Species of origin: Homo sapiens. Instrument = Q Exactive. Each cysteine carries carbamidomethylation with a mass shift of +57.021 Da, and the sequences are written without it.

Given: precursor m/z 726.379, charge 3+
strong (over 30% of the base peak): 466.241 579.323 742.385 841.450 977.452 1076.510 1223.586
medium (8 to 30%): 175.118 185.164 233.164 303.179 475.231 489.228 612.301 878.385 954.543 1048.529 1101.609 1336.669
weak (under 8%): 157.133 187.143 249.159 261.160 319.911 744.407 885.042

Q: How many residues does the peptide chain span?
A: A total of 17 residues.

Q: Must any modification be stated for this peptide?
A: No reportable modification.

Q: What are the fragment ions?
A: 175.118 y1 +R; 303.179 y2 +Q; 466.241 y3 +Y; 579.323 y4 +L; 742.385 y5 +Y; 841.450 y6 +V; 954.543 y7 +L; 1101.609 y8 +F; 878.385 b7; 977.452 b8 +V; 489.228 b8++; 1076.510 b9 +V; 1223.586 b10 +F; 612.301 b10++; 1336.669 b11 +L; 157.133 a2; 1048.529 a9; 233.164 internal FL-CO; 261.160 internal FL

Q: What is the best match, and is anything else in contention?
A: LACFRDDVVFLVYLYQR
Estimated confidence: 0.99

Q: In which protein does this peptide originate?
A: Lipid scramblase CLPTM1L (CLPTM1L, Q96KA5), residues 494 to 510.

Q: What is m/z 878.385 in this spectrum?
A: m/z 878.385 is identified as b7, representing the first 7 residues (LACFRDD), charge 1+.

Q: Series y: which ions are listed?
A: y1, y2, y3, y4, y5, y6, y7 and y8.